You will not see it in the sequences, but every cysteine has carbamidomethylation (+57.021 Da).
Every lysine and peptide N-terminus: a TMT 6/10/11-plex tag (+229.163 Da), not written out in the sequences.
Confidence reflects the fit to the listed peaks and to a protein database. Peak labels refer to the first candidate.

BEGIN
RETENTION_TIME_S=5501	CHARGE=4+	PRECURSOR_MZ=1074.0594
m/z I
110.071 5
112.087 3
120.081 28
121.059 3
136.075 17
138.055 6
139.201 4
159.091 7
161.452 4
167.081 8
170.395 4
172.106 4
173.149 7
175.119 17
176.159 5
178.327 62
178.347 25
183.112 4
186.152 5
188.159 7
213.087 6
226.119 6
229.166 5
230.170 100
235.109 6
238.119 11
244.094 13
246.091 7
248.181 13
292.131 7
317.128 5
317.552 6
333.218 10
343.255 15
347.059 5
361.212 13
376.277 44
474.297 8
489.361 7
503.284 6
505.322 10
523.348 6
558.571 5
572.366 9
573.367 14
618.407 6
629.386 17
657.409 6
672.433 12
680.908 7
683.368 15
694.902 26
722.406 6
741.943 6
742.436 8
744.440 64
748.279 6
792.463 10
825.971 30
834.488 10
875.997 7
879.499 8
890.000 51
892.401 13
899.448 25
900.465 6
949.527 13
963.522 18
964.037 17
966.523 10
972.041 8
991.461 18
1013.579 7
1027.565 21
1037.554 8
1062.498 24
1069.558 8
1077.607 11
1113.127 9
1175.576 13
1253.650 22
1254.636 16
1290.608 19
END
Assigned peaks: 230.170 = cleaved tag | 744.440 = b9++ | 890.000 = b11++ | 376.277 = y1 | 825.971 = b10++ | 120.081 = immonium F | 694.902 = b8++ | 899.448 = y5 | 1062.498 = y19-NH3++ | 1253.650 = y9 | 1027.565 = b13++ | 963.522 = b12++ | 991.461 = y17-NH3++ | 629.386 = b7++ | 136.075 = immonium Y | 343.255 = b1 | 683.368 = y3 | 1175.576 = y21-H2O++ | 244.094 = EN internal | 572.366 = b6++ | 1069.558 = y7 | 292.131 = YQ internal | 246.091 = NM internal | 523.348 = y2 | 226.119 = GAP internal | 657.409 = b4 | 317.128 = AMN internal
Call: ISNLKENMVYQFQVAAMNMAGLGAPSAVSECFK (confident, 99%)
Modifications: only the fixed ones
Theoretical neutral mass: 4292.2074 Da
Precursor mass error: +0.2 ppm
Bonds covered: 16 of 32
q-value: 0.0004

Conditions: The sample analysed here came from Homo sapiens. The sample was digested using trypsin. Setup: TripleTOF 5600, HCD.